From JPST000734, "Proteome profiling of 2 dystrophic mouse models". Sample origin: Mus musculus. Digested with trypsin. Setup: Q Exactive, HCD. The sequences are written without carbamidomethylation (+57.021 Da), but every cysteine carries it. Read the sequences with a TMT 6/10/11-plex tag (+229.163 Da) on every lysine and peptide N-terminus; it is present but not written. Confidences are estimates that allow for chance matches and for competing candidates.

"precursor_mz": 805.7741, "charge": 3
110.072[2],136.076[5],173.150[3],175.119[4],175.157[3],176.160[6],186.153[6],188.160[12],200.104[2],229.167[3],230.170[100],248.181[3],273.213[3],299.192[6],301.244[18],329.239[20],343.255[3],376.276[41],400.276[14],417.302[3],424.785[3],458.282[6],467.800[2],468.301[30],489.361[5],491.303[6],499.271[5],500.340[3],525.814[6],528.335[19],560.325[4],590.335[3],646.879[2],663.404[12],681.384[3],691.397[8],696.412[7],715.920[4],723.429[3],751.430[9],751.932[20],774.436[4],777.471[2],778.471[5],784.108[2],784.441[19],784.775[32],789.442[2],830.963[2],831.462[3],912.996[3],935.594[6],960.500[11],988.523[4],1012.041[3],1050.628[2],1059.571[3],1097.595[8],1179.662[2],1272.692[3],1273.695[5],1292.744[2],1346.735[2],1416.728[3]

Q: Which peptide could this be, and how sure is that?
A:
* VAQYM[Oxidation]ADVLEDSKDK - confident

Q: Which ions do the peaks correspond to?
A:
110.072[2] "unassigned",136.076[5] "imm. Y",173.150[3] "unassigned",175.119[4] "unassigned",175.157[3] "unassigned",176.160[6] "unassigned",186.153[6] "unassigned",188.160[12] "unassigned",200.104[2] "unassigned",229.167[3] "unassigned",230.170[100] "cleaved tag",248.181[3] "unassigned",273.213[3] "unassigned",299.192[6] "unassigned",301.244[18] "a1",329.239[20] "b1",343.255[3] "unassigned",376.276[41] "y1",400.276[14] "b2",417.302[3] "unassigned",424.785[3] "y3^2",458.282[6] "unassigned",467.800[2] "unassigned",468.301[30] "y4^2",489.361[5] "unassigned",491.303[6] "y2",499.271[5] "unassigned",500.340[3] "a3",525.814[6] "y5^2",528.335[19] "b3",560.325[4] "internal DSK",590.335[3] "y6^2",646.879[2] "y7^2",663.404[12] "a4",681.384[3] "unassigned",691.397[8] "b4",696.412[7] "y8^2",715.920[4] "unassigned",723.429[3] "unassigned",751.430[9] "unassigned",751.932[20] "unassigned",774.436[4] "b5-CH4SO",777.471[2] "unassigned",778.471[5] "unassigned",784.108[2] "unassigned",784.441[19] "parent-CH4SO^3",784.775[32] "parent-CH4SO^3 M+1",789.442[2] "y10^2",830.963[2] "unassigned",831.462[3] "unassigned",912.996[3] "unassigned",935.594[6] "y4",960.500[11] "b7-CH4SO",988.523[4] "unassigned",1012.041[3] "unassigned",1050.628[2] "y5",1059.571[3] "b8-CH4SO",1097.595[8] "unassigned",1179.662[2] "y6",1272.692[3] "unassigned",1273.695[5] "unassigned",1292.744[2] "y7",1346.735[2] "unassigned",1416.728[3] "b11-CH4SO"

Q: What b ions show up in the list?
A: b1, b2, b3 and b4.

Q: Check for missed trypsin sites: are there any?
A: 1 in total, after K13.

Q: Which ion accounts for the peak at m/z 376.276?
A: m/z 376.276 corresponds to y1, i.e. the last residue (K), charge 1+.